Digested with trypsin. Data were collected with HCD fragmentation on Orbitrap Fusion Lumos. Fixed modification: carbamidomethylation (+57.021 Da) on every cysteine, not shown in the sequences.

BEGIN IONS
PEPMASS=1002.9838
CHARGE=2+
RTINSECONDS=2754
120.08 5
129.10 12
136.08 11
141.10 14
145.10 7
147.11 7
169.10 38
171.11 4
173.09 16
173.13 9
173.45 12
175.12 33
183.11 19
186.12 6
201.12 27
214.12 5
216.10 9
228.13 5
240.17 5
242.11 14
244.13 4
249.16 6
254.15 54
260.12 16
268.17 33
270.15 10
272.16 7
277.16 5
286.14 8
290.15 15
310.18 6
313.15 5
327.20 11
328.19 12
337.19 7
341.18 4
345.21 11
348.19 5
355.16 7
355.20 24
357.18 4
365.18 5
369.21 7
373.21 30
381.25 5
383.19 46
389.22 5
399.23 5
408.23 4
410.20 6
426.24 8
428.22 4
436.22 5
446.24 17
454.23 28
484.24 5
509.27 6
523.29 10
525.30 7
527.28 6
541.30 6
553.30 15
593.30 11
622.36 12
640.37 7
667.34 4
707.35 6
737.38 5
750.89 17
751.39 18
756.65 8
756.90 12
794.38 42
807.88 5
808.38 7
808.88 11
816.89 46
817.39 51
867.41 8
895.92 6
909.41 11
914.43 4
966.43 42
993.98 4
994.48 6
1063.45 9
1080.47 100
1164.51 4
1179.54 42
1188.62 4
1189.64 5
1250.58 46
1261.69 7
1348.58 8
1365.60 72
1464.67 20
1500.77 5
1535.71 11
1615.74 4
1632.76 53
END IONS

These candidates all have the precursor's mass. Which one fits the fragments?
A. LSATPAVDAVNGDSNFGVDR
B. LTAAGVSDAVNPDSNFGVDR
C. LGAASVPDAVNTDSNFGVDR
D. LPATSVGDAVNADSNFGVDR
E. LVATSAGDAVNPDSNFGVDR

The answer is A, LSATPAVDAVNGDSNFGVDR.

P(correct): 99%
Fragment assignments: y10 = 1080.47 | y13 = 1365.60 | b3-H2O = 254.15 | y16 = 1632.76 | y16²⁺ iso1 = 817.39 | int PAVD = 383.19 | y12 = 1250.58 | y16²⁺ = 816.89 | y7 = 794.38 | y9 = 966.43 | y11 = 1179.54 | int PA = 169.10 | int PAV = 268.17 | y1 = 175.12 | b4 = 373.21 | int PAVDA = 454.23 | b2 = 201.12 | b4-H2O = 355.20 | y14 = 1464.67 | b2-H2O = 183.11 | y4 = 446.24 | int AT = 173.09 | int SAT = 260.12 | int PAVDAV = 553.30 | y2 = 290.15 | int PA-CO = 141.10 | int SAT-H2O = 242.11 | b7-H2O = 622.36 | y8 = 909.41 | y5 = 593.30 | a4 = 345.21 | y15 = 1535.71 | y16-NH3²⁺ iso1 = 808.88 | int ATP = 270.15 | b6-H2O = 523.29 | a2 = 173.13 | y10-NH3 = 1063.45 | int AVD = 286.14 | y13-NH3 = 1348.58 | y17²⁺ = 867.41 | b7 = 640.37 | int AT-CO = 145.10 | b3 = 272.16 | y16-NH3²⁺ = 808.38 | int TPAV = 369.21 | y6 = 707.35 | int VN-CO = 186.12 | b6 = 541.30 | precursor-NH3²⁺ = 994.48 | b8-H2O = 737.38 | int VN = 214.12 | y3 = 389.22 | y16-H2O²⁺ = 807.88 | immonium F = 120.08 | int ATPA = 341.18 | int AV = 171.11 | int SATP = 357.18 | precursor-H2O²⁺ = 993.98 | y16-NH3 = 1615.74